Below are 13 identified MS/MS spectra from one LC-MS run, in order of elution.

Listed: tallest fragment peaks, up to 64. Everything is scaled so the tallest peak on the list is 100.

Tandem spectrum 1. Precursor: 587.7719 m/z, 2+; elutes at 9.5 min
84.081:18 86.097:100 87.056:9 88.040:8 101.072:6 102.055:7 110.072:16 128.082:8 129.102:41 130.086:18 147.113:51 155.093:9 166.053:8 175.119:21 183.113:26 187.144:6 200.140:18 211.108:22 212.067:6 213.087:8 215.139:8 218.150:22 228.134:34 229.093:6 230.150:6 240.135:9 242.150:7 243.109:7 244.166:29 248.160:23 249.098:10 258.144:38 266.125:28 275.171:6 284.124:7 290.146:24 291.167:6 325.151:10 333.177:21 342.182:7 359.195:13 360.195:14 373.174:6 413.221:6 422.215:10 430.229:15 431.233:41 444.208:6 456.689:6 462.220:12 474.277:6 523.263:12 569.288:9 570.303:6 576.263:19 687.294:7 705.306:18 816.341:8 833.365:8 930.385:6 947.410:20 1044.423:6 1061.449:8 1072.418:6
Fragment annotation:
y1 147.113
y3 333.177
y4 462.220
y5 576.263
y6 705.306
y7 833.365
y8 947.410
y9 1061.449
b2 228.134
y1-18 129.102
y1-17 130.086
y2-18 258.144
y4-18 444.208
y6-18 687.294
y7-17 816.341
y8-17 930.385
y9-17 1044.423
b2-17 211.108
b3-17 325.151
a2 200.140
int NN 229.093
int NQ 243.109
imm K-17 84.081
imm L/I 86.097
imm N 87.056
imm Q 101.072
imm E 102.055
Plausible peptides:
#1 LNNQENEGEK, 99%
Modifications: none; Intensity explained: 53%; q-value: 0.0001; Source protein: Phosphatidylcholine transfer protein (C06H2.2, Q17764)

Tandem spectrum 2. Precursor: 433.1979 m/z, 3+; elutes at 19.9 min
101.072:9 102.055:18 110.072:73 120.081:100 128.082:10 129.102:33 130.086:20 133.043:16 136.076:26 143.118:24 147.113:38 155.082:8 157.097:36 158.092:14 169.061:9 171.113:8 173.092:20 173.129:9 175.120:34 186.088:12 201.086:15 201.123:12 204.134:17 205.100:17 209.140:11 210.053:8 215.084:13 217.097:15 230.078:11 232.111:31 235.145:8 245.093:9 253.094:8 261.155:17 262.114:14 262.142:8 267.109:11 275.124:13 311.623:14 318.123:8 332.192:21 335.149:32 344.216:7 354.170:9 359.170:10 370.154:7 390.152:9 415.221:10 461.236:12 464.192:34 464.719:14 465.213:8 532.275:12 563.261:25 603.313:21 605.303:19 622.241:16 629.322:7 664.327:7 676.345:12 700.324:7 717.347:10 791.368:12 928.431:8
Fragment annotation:
y1 175.120
y2 335.149
y3 464.192
y4 563.261
y5 676.345
y6 791.368
y7 928.431
y7(2+) 464.719
b3 370.154
b5 622.241
b5(2+) 311.623
y1-17 158.092
y2-17 318.123
b2-18 215.084
a2 205.100
int HHD 390.152
imm E 102.055
imm H 110.072
imm C(cam) 133.043
Plausible peptides:
#1 TMHHDIVEC[Carbamidomethyl]R, 99%
Modifications: carbamidomethylation on C9; Intensity explained: 34%; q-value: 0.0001; Source protein: Nematode cuticle collagen N-terminal domain-containing protein (col-119, Q18799)

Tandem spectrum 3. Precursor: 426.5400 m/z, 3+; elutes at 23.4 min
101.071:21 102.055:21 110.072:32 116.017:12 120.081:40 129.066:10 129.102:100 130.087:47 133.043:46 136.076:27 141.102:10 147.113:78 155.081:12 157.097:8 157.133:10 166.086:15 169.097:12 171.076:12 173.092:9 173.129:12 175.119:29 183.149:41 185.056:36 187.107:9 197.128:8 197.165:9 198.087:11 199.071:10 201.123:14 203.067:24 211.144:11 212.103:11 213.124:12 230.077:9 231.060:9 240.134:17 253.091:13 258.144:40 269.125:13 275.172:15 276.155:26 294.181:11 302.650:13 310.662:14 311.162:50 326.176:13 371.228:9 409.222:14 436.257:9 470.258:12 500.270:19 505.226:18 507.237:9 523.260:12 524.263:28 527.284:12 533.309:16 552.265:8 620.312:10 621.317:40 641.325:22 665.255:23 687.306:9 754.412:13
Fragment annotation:
y1 147.113
y2 276.155
y4 505.226
y5 665.255
b3 371.228
b4 500.270
y1-18 129.102
y1-17 130.087
y2-18 258.144
imm E 102.055
imm C(cam) 133.043
Plausible peptides:
#1 KIEEIC[Carbamidomethyl]NDEK, 99%
Modifications: carbamidomethylation on C6; Intensity explained: 33%; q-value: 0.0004; Source protein: Long-chain-fatty-acid--CoA ligase (acs-5, Q9XWD1)

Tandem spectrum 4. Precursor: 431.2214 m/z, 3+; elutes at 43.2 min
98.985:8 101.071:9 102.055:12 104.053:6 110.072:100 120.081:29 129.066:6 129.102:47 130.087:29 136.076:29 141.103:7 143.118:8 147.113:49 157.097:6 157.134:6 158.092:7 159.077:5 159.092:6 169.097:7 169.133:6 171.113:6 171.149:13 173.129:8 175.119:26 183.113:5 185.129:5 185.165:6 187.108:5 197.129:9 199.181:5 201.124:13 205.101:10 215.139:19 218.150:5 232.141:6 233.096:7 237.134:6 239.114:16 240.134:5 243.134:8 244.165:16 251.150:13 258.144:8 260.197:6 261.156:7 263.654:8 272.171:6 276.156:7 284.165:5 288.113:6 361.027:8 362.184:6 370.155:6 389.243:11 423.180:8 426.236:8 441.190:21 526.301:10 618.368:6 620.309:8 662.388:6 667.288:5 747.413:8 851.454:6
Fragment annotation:
y1 147.113
y2 276.156
y3 389.243
y4 526.301
y4(2+) 263.654
y7(2+) 426.236
b2 239.114
b3 370.155
b4 441.190
b6 667.288
y1-18 129.102
y1-17 130.087
y2-18 258.144
b4-18 423.180
imm E 102.055
imm M 104.053
imm H 110.072
Plausible peptides:
#1 HTMAPEVHLEK, 99%
Modifications: none; Intensity explained: 46%; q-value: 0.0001; Source protein: Protein kinase domain-containing protein (CELE_F28C10.3, Q19858)

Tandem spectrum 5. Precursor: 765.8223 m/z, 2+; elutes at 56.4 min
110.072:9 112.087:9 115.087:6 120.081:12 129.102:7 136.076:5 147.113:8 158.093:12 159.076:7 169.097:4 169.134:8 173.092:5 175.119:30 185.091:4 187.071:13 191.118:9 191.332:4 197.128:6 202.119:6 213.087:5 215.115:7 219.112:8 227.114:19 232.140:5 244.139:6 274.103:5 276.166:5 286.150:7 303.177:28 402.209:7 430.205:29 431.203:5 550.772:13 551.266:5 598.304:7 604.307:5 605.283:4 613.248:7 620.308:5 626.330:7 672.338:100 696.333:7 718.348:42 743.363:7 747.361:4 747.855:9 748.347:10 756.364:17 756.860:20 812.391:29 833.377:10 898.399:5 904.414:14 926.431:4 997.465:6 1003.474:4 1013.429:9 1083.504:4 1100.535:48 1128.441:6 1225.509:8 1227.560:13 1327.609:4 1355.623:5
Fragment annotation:
y1 175.119
y2 276.166
y6 696.333
y8 898.399
y9 1013.429
y10 1128.441
y11 1225.509
y11(2+) 613.248
b2 219.112
y1-17 158.093
a2 191.118
imm R-17 112.087
imm F 120.081
imm Y 136.076
Plausible peptides:
#1 AFSPDDSDAGYETR, 99%
Modifications: none; Intensity explained: 18%; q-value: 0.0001; Source protein: SSD domain-containing protein (ptr-11, O44978)

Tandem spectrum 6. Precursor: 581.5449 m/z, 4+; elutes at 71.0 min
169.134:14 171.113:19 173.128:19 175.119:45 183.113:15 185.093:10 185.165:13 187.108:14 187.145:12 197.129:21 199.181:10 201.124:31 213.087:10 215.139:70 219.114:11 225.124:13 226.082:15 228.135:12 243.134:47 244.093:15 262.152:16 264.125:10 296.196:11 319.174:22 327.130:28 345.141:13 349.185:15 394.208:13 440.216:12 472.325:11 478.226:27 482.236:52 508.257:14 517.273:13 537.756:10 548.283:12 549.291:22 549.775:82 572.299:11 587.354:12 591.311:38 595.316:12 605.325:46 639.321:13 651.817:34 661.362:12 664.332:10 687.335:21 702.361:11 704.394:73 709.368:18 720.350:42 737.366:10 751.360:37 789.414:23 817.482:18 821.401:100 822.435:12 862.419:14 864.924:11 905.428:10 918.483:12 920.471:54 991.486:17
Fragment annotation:
y1 175.119
y2 262.152
y3 319.174
y4 482.236
y5 595.316
y6 709.368
y7 822.435
y19(3+) 737.366
b11(2+) 651.817
b12(2+) 687.335
b13(2+) 751.360
b15(2+) 864.924
b4-18 440.216
a2 201.124
int DTQ-18 327.130
int DTQ 345.141
Plausible peptides:
#1 IDTQHRDAIHDAQLNIYGSR, 98%
Modifications: none; Intensity explained: 25%; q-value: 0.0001; Source protein: Protein SEC13 homolog (npp-20, Q9N4A7)

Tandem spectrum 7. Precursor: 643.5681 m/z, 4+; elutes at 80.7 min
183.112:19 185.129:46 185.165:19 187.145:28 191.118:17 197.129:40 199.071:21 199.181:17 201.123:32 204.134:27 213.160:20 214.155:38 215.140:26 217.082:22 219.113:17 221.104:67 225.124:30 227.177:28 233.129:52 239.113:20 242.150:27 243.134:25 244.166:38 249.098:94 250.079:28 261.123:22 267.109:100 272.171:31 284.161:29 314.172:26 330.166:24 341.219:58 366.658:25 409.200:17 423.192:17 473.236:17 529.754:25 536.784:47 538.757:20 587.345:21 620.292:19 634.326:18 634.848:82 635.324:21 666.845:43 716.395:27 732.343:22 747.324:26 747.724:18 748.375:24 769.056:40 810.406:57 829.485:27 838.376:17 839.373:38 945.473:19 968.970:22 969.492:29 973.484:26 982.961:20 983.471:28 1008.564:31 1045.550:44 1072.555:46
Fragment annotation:
y2 244.166
y3 341.219
y6 748.375
y9 1072.555
y9(2+) 536.784
y11(2+) 666.845
y19(3+) 769.056
b2 267.109
b9(2+) 538.757
b10(2+) 620.292
y9-64 1008.564
y11-64(2+) 634.848
b2-18 249.098
b6-18(2+) 366.658
b9-18(2+) 529.754
a2 239.113
Plausible peptides:
#1 EHPDRDLVNYPYPARPM[Oxidation]YPPK, 90%
Modifications: oxidation on M17; Intensity explained: 35%; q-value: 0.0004; Source protein: ATP synthase F(0) complex subunit B2, mitochondrial (asb-2, Q19126)

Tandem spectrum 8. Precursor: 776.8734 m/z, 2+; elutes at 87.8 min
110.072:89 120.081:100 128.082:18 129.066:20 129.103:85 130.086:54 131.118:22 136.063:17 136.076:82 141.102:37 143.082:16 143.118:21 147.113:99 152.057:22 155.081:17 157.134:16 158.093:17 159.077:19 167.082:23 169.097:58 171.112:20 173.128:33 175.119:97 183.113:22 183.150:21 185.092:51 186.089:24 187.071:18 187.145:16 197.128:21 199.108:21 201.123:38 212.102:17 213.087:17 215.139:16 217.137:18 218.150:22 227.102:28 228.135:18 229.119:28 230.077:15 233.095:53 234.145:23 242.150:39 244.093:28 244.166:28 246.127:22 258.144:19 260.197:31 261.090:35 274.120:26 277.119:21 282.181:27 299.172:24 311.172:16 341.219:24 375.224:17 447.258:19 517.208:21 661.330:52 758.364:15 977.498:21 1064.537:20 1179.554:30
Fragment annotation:
y1 147.113
y2 218.150
y4 447.258
y9 977.498
y10 1064.537
y11 1179.554
b2 261.090
y1-18 129.103
y1-17 130.086
y2-17 201.123
a2 233.095
Plausible peptides:
#1 EMLDSSAQMIQTAK, 99%
Modifications: none; Intensity explained: 24%; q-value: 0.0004; Source protein: FERM domain-containing protein (tln-1, G5EGK1)

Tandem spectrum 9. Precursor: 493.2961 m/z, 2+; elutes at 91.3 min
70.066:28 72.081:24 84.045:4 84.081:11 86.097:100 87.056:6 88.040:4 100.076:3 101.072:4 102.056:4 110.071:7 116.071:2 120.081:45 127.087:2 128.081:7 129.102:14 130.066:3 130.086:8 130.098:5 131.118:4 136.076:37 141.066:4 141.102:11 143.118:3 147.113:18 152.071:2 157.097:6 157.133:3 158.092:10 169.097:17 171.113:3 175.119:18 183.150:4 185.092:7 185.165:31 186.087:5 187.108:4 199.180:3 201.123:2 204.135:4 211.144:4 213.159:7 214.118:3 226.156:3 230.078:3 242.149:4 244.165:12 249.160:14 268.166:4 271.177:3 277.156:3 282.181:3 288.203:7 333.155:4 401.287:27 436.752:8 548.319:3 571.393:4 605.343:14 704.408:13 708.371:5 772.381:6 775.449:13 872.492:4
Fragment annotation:
y1 175.119
y2 288.203
y4 548.319
y5 605.343
y6 704.408
y7 775.449
y8 872.492
y8(2+) 436.752
b2 211.144
b3 282.181
y1-17 158.092
y2-17 271.177
a2 183.150
int VG-28 129.102
int PA-28 141.102
int AV-28 143.118
int VG 157.097
int PA 169.097
int AV 171.113
int YI-28 249.160
int PAV 268.166
int YI 277.156
imm P 70.066
imm V 72.081
imm L/I 86.097
imm Y 136.076
Plausible peptides:
#1 IPAVGPYIR, 99%
Modifications: none; Intensity explained: 56%; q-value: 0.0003; Source protein: Ectopic P granules protein 3 (epg-3, Q9XWU8)

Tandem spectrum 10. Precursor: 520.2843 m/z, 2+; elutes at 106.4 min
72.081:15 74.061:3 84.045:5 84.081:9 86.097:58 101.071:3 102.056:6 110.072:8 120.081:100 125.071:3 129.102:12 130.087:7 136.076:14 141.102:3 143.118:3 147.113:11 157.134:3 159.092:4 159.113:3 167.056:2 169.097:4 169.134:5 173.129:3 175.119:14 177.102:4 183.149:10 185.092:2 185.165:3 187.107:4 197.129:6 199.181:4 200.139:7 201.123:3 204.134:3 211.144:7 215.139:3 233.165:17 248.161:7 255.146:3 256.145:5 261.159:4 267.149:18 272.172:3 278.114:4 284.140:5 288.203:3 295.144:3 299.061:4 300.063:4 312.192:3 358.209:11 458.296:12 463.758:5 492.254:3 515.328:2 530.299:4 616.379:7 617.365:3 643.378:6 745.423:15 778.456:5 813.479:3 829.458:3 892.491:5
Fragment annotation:
y1 175.119
y2 288.203
y4 515.328
y5 616.379
y6 745.423
y7 892.491
b2 295.144
a2 267.149
imm T 74.061
imm E-18 84.045
imm L/I 86.097
imm E 102.056
imm F 120.081
Plausible peptides:
#1 FFETNLIR, 99%
Modifications: none; Intensity explained: 46%; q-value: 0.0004; Source protein: Cubilin homolog (cubn-1, Q20911)

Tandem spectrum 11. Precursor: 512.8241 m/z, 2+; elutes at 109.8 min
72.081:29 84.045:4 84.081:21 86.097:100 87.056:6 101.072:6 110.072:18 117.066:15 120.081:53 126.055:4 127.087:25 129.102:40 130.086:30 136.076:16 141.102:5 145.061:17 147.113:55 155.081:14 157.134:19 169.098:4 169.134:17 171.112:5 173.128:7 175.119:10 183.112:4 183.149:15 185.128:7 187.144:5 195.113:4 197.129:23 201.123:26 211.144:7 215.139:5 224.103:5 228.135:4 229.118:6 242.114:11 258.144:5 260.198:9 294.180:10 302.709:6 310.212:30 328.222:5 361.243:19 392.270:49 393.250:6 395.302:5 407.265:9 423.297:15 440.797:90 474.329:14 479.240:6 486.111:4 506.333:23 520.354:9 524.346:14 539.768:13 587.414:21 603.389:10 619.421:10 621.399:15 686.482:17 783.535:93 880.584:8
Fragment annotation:
y1 147.113
y2 260.198
y3 361.243
y4 474.329
y5 587.414
y6 686.482
y7 783.535
y7(2+) 392.270
y8 880.584
y8(2+) 440.797
b2 145.061
b3 242.114
y1-18 129.102
y1-17 130.086
b3-18 224.103
a2 117.066
int GP-28 127.087
int GP 155.081
int PV-28 169.134
int LT-28 187.144
int PP 195.113
int PV 197.129
int LT 215.139
int PPV 294.180
int PVL 310.212
int LLT 328.222
int PPVL 407.265
int PVLL 423.297
int PPVLL 520.354
int PVLLT 524.346
int PPVLLT 621.399
imm V 72.081
imm K-17 84.081
imm L/I 86.097
Plausible peptides:
#1 SGPPVLLTIK, 99%
Modifications: none; Intensity explained: 73%; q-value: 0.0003; Source protein: Protein F37C4.5 (CELE_ZK1055.6, H2KZM0)

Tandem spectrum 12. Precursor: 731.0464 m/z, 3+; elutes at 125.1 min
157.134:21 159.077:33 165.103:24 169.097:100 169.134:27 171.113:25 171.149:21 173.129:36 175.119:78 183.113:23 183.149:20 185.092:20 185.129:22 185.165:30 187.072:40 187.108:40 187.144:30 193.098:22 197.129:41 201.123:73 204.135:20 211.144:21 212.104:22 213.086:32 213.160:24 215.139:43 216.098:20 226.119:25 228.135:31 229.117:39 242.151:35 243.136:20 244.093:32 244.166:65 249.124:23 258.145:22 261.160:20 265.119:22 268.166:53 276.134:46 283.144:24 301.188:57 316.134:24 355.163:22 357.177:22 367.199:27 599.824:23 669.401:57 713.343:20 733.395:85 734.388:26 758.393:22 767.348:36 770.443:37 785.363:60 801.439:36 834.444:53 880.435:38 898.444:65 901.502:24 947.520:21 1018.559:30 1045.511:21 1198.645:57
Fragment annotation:
y7 733.395
y7(2+) 367.199
y8 834.444
y9 947.520
y10 1018.559
b7 785.363
b8 898.444
b9 1045.511
y3-18 301.188
y4-17(2+) 201.123
y8-64 770.443
b7-18 767.348
b8-18 880.435
a2 265.119
int PAM[Oxidation] 316.134
Plausible peptides:
#1 EYGHQGIIFQAITPAM[Oxidation]VATK, 90%
Modifications: oxidation on M16; Intensity explained: 29%; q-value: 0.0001; Source protein: Putative steroid dehydrogenase 1 (stdh-1, Q17703)

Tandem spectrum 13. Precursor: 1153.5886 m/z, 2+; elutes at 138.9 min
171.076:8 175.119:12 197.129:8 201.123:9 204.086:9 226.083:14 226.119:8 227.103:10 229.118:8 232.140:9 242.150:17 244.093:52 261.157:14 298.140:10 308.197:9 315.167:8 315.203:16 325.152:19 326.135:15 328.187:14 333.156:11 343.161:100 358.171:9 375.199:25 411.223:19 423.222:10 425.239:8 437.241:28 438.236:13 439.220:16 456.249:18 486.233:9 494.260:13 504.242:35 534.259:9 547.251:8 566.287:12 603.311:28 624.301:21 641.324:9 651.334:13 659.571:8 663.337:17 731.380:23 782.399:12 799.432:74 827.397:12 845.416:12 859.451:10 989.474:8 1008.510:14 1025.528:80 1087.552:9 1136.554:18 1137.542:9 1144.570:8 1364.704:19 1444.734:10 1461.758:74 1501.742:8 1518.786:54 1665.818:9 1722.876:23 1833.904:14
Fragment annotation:
y2 261.157
y3 375.199
y4 504.242
y5 603.311
y7 799.432
y9 1025.528
y12 1364.704
y13 1461.758
y13(2+) 731.380
y14 1518.786
y16 1722.876
b2 244.093
b3 343.161
b4 456.249
b6 641.324
b8 845.416
y3-17 358.171
y4-18 486.233
y7-17 782.399
y9-17 1008.510
y10-18 1136.554
y10-17 1137.542
y13-17 1444.734
y14-17 1501.742
y17-17 1833.904
b2-18 226.083
b3-18 325.152
b3-17 326.135
b4-18 438.236
b4-17 439.220
b5-18 566.287
b6-17 624.301
b8-18 827.397
a3 315.167
prec-18(2+) 1144.570
int PV 197.129
int VE-28 201.123
int EP 227.103
int VE 229.118
int IQ 242.150
int PPI 308.197
int DVI 328.187
int QGF 333.156
int PEPV 423.222
int EPVV 425.239
int PPIE 437.241
int PEPVVE 651.334
int PPIEPE 663.337
Plausible peptides:
#1 QDVIQGFGPPIEPEPVVENNK, 99%
Modifications: none; Intensity explained: 86%; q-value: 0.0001; Source protein: Polypeptide N-acetylgalactosaminyltransferase 5 (gly-5, Q95ZJ1)

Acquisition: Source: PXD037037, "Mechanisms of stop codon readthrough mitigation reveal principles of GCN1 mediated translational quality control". Species listed for the study: Caenorhabditis elegans and Homo sapiens. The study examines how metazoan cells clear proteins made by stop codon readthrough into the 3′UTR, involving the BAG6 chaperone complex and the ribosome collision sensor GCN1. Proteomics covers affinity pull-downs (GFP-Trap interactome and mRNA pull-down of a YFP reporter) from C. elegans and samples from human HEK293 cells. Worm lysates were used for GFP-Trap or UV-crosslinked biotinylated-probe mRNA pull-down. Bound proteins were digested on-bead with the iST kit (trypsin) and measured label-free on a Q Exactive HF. Digestion: trypsin. MS/MS on Q Exactive HF, fragmentation by HCD.